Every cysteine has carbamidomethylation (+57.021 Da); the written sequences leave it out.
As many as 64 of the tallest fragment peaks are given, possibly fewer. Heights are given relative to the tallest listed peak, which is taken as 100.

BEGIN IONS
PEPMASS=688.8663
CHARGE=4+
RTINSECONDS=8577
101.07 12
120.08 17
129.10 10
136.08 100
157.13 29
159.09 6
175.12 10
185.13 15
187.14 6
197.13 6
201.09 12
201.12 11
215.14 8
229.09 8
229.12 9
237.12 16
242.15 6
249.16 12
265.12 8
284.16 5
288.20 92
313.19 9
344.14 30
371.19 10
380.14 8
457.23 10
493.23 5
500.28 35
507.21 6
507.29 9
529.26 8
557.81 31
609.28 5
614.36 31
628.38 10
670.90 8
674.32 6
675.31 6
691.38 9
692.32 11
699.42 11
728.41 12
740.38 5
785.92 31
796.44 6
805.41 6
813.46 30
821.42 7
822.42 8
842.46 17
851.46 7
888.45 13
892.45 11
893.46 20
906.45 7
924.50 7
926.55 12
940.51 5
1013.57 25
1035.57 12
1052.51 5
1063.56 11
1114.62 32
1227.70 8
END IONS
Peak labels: 175.12 y1 +R; 288.20 y2 +L; 500.28 y4 +PD; 628.38 y5 +K; 699.42 y6 +A; 813.46 y7 +N; 926.55 y8 +I; 1013.57 y9 +S; 507.29 y9^2; 1114.62 y10 +T; 557.81 y10^2; 1227.70 y11 +L; 614.36 y11^2; 670.90 y12^2 +L; 728.41 y13^2 +D; 785.92 y14^2 +D; 842.46 y15^2 +I; 185.13 b2 +AL; 313.19 b3 +Q; 529.26 b5 +TD; 692.32 b6 +Y; 805.41 b7 +I; 906.45 b8 +T; 796.44 y7-NH3; 674.32 b6-H2O; 888.45 b8-H2O; 157.13 a2; 187.14 internal IT-CO; 197.13 internal IT-H2O; 201.12 internal SI; 215.14 internal IT; 229.12 internal ID; 237.12 internal TY-CO; 242.15 internal LQ; 265.12 internal TY; 344.14 internal IDD; 380.14 internal TDY; 457.23 internal IDDL; 493.23 internal TDYI; 507.21 internal YIDD; 101.07 Q immonium; 136.08 Y immonium
Suggested sequence: ALQTDYITYIDDLLTSINAKPDLR (confidence 0.99)
Chemical formula: C123H198N30O41 | Calculated mass: 2751.4331 Da | Explained intensity: 79% | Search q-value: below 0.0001 | From protein: Flavin-containing monooxygenase 1 (Fmo1, P50285) | Location: 427-450

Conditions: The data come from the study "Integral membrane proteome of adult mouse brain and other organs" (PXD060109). Source organism: Mus musculus. The sample: genotype: wild type; material: skeletal muscle; extract: integral membrane fraction (carbonate-extracted); time: adult. Protein cleavage by trypsin.